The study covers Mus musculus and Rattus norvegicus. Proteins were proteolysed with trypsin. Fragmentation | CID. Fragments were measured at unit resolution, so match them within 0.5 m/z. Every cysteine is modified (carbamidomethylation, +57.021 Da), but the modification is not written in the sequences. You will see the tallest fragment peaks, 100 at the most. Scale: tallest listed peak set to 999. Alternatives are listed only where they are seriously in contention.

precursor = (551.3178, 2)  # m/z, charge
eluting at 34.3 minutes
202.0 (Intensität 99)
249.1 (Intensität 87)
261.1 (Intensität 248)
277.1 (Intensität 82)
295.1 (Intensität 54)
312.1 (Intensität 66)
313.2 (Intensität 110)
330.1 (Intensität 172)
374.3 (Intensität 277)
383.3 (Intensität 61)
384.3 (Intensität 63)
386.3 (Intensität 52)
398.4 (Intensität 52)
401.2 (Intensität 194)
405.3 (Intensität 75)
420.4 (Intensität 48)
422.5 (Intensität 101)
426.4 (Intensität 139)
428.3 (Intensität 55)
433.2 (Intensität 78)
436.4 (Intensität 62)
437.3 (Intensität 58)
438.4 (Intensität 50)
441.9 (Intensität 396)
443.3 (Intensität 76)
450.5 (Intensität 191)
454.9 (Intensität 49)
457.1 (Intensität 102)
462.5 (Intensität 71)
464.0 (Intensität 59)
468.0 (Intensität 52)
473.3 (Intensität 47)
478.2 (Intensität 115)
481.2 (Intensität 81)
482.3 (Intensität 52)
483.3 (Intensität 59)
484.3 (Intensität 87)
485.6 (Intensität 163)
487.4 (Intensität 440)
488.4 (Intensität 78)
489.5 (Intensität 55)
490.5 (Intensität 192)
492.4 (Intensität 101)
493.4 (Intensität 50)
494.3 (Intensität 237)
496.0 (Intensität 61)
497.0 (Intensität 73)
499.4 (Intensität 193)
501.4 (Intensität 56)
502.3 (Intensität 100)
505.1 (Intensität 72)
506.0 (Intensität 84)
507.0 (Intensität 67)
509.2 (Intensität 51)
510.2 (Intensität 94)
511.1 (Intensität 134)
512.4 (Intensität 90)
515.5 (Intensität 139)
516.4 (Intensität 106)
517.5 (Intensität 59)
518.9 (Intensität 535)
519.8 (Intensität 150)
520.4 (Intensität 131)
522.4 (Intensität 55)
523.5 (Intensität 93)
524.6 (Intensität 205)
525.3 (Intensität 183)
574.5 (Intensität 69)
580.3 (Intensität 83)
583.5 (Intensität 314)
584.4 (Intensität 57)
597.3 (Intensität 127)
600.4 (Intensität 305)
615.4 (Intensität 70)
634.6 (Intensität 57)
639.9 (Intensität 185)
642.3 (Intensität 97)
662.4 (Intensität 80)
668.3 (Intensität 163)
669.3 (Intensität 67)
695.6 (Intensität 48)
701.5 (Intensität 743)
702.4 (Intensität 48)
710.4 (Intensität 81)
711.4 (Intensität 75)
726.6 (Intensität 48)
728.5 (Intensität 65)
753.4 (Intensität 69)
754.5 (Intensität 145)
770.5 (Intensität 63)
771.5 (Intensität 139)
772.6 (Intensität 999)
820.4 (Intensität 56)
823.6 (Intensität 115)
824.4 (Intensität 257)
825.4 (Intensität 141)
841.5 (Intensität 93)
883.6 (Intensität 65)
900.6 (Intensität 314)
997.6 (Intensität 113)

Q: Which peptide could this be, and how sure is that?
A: NSQATIIIGGK, probability 99%

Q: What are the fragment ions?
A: 261.1 -> y3 | 374.3 -> y4 | 487.4 -> y5 | 600.4 -> y6 | 701.5 -> y7 | 772.6 -> y8 | 900.6 -> y9 | 494.3 -> y10(2+) | 202.0 -> b2 | 330.1 -> b3 | 401.2 -> b4 | 502.3 -> b5 | 615.4 -> b6 | 728.5 -> b7 | 841.5 -> b8 | 754.5 -> y8-H2O | 883.6 -> y9-NH3 | 441.9 -> y9-H2O(2+) | 312.1 -> b3-H2O | 313.2 -> b3-NH3 | 484.3 -> b5-H2O | 597.3 -> b6-H2O | 710.4 -> b7-H2O | 823.6 -> b8-H2O | 824.4 -> b8-NH3 | 488.4 -> y5 iso1 | 702.4 -> y7 iso1 | 825.4 -> b8-NH3 iso1

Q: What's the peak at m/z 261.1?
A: mz=261.1; ion=y3; description=the last 3 residues (GGK), charge 1+

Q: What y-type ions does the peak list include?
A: y3, y4, y5, y6, y7, y8, y9 and y10.